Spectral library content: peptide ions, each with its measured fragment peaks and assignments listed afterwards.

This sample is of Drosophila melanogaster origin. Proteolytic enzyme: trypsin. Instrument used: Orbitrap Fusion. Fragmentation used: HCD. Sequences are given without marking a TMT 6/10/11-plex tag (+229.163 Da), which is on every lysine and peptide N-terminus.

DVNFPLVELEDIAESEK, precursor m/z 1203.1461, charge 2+
[173.391, 6.7]; [211.144, 10.4] "PL internal";
[230.170, 65.2] "tag ion"; [247.196, 4.1];
[273.212, 9.2]; [345.196, 70.7] "b1+";
[376.275, 48.0] "y1+"; [416.270, 30.8] "a2+";
[439.254, 10.2] "PLVE internal"; [444.264, 33.4] "b2+";
[487.306, 5.3] "y2-H2O+"; [505.318, 13.5] "y2+";
[530.313, 10.9] "a3+"; [558.307, 100.0] "b3+";
[558.331, 4.5]; [592.349, 38.1] "y3+";
[677.381, 69.2] "a4+"; [705.376, 60.7] "b4+";
[721.391, 13.6] "y4+"; [792.428, 25.8] "y5+";
[796.406, 10.8]; [802.426, 5.7] "b5+";
[887.516, 10.3] "a6+"; [905.512, 23.9] "y6+";
[915.511, 26.9] "b6+"; [1014.580, 15.1] "b7+";
[1020.539, 17.9] "y7+"; [1143.624, 10.8] "b8+";
[1149.581, 11.1] "y8+"; [1150.581, 12.4] "y8+ iso1";
[1194.635, 5.2] "precursor-NH3++"; [1262.666, 5.4] "y9+";
[1263.667, 9.3]; [1373.702, 3.9] "y10-H2O+";
[1391.710, 12.3] "y10+"; [1491.779, 4.5];
[1500.780, 4.7] "b11+"; [1501.780, 10.4];
[1700.909, 5.3] "y13+"; [1701.916, 19.9]
ID confidence: 0.99

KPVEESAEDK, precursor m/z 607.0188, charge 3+
[169.134, 9.2]; [175.119, 12.7];
[230.170, 100.0] "tag ion"; [247.197, 9.7];
[280.220, 44.4]; [288.203, 63.0];
[294.217, 27.4] "b1++"; [376.276, 63.3] "y1+";
[378.281, 24.4]; [392.278, 15.6] "b3++";
[430.299, 16.2]; [442.802, 16.7];
[456.800, 33.7] "b4++"; [491.303, 29.9] "y2+";
[507.323, 20.4]; [521.321, 34.5] "b5++";
[536.303, 10.8]; [550.840, 12.5];
[559.433, 13.0] "a1+"; [564.298, 14.6];
[564.837, 28.3] "b6++"; [573.809, 10.5];
[574.812, 50.1]; [587.428, 41.9] "b1+";
[600.356, 13.0] "b7++"; [601.016, 15.0] "precursor-H2O+++";
[620.345, 27.0] "y3+"; [664.877, 11.9] "b8++";
[691.383, 22.7] "y4+"; [722.391, 23.4] "b9++";
[778.415, 30.6] "y5+"; [795.443, 11.4];
[830.962, 20.1]; [831.462, 52.9];
[859.415, 14.5]; [860.418, 20.1];
[861.421, 26.6]; [907.458, 17.3] "y6+";
[1036.500, 15.2] "y7+"; [1232.622, 40.3] "y9+"
ID confidence: 0.98